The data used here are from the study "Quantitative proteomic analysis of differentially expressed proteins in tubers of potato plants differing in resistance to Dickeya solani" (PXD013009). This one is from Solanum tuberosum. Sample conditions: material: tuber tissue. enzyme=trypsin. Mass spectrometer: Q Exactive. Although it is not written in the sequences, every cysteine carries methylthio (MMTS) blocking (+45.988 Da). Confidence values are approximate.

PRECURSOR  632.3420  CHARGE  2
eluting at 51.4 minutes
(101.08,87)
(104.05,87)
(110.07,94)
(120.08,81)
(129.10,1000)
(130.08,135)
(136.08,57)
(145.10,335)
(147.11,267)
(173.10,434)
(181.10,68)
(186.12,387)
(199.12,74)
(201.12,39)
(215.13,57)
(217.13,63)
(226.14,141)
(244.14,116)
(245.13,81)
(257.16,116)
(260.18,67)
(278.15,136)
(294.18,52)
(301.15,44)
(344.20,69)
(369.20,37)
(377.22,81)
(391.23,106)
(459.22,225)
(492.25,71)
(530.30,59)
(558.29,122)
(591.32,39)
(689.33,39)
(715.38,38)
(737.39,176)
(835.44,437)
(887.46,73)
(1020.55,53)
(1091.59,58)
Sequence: TAAGKPFVDVMK (99%)
Molecular formula: C57H94N14O16S
Calculated monoisotopic mass: 1262.6693 Da
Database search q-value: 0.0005
Residues whose order the peaks leave open: T1-A2, P6-F7
Explained peaks: 104.05 [imm(M)] | 120.08 [imm(F)] | 129.10 [y1-H2O] | 145.10 [a2] | 147.11 [y1] | 257.16 [internal AGK] | 278.15 [y2] | 301.15 [b4] | 344.20 [internal PFV] | 377.22 [y3] | 459.22 [internal PFVD] | 492.25 [y4] | 558.29 [internal PFVDV] | 591.32 [y5] | 689.33 [internal PFVDVM] | 835.44 [y7] | 887.46 [b9] | 1020.55 [y9] | 1091.59 [y10]